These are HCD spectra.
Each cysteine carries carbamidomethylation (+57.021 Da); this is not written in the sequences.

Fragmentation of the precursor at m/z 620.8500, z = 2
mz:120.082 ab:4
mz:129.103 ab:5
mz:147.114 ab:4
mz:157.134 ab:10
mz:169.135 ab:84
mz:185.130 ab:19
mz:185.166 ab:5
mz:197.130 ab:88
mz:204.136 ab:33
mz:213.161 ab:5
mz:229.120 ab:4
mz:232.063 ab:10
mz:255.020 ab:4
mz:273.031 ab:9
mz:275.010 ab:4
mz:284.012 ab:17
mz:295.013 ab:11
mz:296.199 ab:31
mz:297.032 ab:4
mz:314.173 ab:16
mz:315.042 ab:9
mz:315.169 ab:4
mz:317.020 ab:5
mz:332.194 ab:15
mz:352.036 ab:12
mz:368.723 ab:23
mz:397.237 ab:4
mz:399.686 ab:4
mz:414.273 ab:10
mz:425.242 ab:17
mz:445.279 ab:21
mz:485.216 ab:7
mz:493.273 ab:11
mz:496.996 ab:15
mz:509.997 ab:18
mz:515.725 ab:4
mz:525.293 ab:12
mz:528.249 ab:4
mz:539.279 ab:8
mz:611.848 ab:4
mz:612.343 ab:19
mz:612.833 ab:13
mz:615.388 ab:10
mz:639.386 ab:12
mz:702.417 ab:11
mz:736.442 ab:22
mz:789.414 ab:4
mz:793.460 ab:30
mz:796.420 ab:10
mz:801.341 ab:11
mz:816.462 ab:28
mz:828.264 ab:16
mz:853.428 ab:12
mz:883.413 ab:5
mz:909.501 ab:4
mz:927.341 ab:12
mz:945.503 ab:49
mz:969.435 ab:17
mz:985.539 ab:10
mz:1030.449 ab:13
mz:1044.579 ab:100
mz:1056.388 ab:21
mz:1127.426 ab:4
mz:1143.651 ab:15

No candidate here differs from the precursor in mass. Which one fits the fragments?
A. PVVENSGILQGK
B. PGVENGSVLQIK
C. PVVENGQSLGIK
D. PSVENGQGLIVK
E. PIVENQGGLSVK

A, peptide PVVENSGILQGK. Matched b and y ion counts: 16 for A, 3 for B, 10 for C, 2 for D and 2 for E.

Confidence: firm, 99%
Fragment matches: 129.103 [y1-H2O+], 147.114 [y1+], 169.135 [a2+], 197.130 [b2+], 204.136 [y2+], 229.120 [int VE], 296.199 [b3+], 315.169 [y3-NH3+], 332.194 [y3+], 425.242 [b4+], 445.279 [y4+], 539.279 [b5+], 611.848 [precursor-H2O++], 612.343 [precursor-NH3++], 615.388 [y6+], 702.417 [y7+], 796.420 [b8+], 816.462 [y8+], 909.501 [b9+], 945.503 [y9+], 1044.579 [y10+], 1143.651 [y11+]